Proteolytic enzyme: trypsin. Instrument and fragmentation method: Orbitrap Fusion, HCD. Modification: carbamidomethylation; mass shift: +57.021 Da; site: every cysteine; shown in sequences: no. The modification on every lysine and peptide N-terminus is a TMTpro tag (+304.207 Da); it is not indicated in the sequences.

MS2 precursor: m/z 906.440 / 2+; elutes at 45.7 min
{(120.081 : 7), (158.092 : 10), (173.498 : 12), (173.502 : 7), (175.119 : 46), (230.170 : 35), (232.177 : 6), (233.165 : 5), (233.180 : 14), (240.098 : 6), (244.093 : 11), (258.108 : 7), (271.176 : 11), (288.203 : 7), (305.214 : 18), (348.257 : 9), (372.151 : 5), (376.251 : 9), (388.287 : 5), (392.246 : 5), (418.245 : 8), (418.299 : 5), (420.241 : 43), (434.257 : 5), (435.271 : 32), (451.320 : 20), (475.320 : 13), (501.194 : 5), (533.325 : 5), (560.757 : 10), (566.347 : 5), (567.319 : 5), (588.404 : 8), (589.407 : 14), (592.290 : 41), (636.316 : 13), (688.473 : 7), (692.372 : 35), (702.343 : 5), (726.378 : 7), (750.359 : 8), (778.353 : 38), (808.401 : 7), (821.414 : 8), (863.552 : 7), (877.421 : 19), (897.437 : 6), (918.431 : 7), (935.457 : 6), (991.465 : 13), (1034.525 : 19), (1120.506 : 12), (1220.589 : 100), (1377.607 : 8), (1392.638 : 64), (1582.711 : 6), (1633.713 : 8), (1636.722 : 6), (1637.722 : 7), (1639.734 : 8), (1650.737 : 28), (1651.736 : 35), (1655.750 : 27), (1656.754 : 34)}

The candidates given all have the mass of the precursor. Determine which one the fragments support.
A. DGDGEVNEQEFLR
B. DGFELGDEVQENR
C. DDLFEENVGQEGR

Which one? A, DGDGEVNEQEFLR. Matched b and y ions: 16 for A, 3 for B and 3 for C.

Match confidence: almost certain, 99%
Assigned peaks: y1 175.12; y2 288.20; y3 435.27; y5 692.37; y6 821.41; y7 935.46; y8 1034.53; y10 1220.59; y12 1392.64; b1 420.24; b3 592.29; b5 778.35; b6 877.42; b7 991.47; b8 1120.51; b10 1377.61; y1-NH3 158.09; y2-NH3 271.18; y3-NH3 418.25; y7-NH3 918.43; a1 392.25; a5 750.36; p-H2O²⁺ 897.44; internal-EQ-H2O 240.10; internal-NE 244.09; internal-EQ 258.11; internal-NEQ 372.15; internal-NEQE 501.19; immonium F 120.08; tag ion 305.21